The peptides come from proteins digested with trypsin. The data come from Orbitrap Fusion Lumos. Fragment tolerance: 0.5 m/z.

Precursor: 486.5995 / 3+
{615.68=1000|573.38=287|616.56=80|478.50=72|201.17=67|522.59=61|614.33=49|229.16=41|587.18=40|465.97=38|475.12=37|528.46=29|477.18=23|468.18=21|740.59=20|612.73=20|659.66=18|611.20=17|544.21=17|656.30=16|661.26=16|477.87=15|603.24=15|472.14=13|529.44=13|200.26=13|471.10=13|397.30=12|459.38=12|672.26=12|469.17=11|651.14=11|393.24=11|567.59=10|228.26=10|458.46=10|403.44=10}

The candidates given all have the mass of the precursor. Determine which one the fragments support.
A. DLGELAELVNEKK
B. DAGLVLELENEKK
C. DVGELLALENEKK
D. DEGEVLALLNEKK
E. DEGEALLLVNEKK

Selected: A, DLGELAELVNEKK. Matched b and y fragment ions: 8 for A, 2 for B, 3 for C, 2 for D and 4 for E.

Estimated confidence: confident
Assigned peaks: 201.17 [a2] | 229.16 [b2] | 465.97 [y8^2] | 522.59 [y9^2] | 587.18 [y10^2] | 615.68 [y11^2]